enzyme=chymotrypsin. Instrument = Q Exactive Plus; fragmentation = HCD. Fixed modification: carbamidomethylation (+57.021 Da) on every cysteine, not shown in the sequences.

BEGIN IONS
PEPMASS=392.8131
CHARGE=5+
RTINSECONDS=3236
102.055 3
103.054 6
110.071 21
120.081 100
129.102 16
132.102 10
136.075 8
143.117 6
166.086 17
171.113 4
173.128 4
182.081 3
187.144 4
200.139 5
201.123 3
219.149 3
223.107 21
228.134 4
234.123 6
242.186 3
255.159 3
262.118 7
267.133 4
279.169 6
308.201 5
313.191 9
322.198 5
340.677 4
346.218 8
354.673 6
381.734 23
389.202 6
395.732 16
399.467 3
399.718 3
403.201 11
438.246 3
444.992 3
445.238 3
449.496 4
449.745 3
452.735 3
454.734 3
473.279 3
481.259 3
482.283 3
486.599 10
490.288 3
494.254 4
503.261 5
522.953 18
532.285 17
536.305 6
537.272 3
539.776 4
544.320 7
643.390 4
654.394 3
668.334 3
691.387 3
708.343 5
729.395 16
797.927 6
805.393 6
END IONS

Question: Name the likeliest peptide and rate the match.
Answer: ASRTKVFPGERVEHVTF
ID confidence: confident

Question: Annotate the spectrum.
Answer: imm(E) (102.055), imm(H) (110.071), imm(F) (120.081), y1 (166.086), internal VT-CO (173.128), internal VT (201.123), y2 (267.133), b6-H2O²⁺ (313.191), b6²⁺ (322.198), b7²⁺ (395.732), internal SRTK (473.279), b13³⁺ (486.599), y4 (503.261), b14³⁺ (532.285), y9²⁺ (537.272), b5 (544.320), b6 (643.390), internal PGERVE (668.334), b13²⁺ (729.395), b14²⁺ (797.927)